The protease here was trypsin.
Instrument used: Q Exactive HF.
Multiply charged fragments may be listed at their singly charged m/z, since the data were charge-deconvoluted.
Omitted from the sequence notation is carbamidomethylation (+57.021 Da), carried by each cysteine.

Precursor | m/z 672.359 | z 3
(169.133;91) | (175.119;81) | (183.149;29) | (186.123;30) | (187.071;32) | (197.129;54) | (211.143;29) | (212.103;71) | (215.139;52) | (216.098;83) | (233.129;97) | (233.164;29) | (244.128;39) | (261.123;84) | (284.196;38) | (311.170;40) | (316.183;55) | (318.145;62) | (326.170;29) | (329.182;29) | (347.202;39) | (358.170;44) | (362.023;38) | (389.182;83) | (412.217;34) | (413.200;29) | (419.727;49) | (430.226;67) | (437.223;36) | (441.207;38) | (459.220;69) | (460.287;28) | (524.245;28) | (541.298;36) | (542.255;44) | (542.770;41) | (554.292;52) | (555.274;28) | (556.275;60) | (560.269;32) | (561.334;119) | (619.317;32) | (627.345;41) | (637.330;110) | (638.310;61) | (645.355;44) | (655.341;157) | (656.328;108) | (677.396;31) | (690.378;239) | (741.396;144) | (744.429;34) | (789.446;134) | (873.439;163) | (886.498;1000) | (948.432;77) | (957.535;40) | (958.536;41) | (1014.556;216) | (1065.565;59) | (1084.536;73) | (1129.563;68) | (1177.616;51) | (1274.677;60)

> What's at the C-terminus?
Arginine, symbol R.

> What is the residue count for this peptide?
19 residues.

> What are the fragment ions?
175.119 y1, 347.202 y3, 460.287 y4, 561.334 y5, 690.378 y6, 789.446 y7, 886.498 y8, 957.535 y9, 1014.556 y10, 1177.616 y11, 1274.677 y12, 186.123 b2, 741.396 b7, 419.727 b8 2+, 1129.563 b11, 677.396 b7-CH4SO, 1065.565 b11-CH4SO, 169.133 internal PV-CO, 183.149 internal PL-CO, 197.129 internal PV, 211.143 internal PL, 215.139 internal TI, 233.129 internal PY-CO, 261.123 internal PY, 318.145 internal PYG, 326.170 internal PVE, 389.182 internal PYGA, 958.536 y9 iso1

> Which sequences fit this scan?
#1 GKM(+15.99)PTPLPYGAPVETIATR (very strong, 99%)

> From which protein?
Large ribosomal subunit protein uL1 (rpl1p, A0A060HL59), residues 139 to 157.